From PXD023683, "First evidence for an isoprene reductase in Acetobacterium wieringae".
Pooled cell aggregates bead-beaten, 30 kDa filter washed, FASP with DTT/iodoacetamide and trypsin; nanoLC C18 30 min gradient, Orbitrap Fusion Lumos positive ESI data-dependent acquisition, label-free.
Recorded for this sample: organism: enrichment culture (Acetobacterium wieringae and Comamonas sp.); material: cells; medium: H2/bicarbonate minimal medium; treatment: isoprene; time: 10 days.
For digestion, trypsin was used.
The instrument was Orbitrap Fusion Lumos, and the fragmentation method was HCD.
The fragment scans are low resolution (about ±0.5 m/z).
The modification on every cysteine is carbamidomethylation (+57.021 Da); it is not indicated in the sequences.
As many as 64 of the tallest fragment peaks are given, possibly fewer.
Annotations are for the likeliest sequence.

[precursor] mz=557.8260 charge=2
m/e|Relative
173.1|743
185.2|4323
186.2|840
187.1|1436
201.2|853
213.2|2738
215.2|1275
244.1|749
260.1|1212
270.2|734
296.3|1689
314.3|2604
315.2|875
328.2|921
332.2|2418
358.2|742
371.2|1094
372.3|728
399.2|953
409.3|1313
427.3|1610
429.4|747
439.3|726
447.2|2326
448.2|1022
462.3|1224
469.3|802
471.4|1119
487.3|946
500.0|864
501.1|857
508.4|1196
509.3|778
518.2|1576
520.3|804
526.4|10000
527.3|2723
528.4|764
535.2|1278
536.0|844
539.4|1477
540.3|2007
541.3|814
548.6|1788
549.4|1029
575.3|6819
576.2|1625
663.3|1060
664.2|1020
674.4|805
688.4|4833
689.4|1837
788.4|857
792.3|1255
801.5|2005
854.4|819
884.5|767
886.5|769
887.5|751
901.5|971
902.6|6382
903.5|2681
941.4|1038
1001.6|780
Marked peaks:
185.2: a2
187.1: y2-NH3
213.2: b2
296.3: b3-H2O
314.3: b3
332.2: y4
399.2: a4
409.3: b4-H2O
427.3: b4
447.2: y5
518.2: y6
540.3: b5
541.3: b5 iso1
575.3: y7
576.2: y7 iso1
688.4: y8
689.4: y8 iso1
801.5: y9
884.5: y10-H2O
902.6: y10
903.5: y10 iso1
1001.6: y11
Shortlist:
1. IVTLIGAN(+0.98)GAGK [50%]
2. IVTLLGAN(+0.98)GAGK [50%]
Neutral mass: 1113.637 Da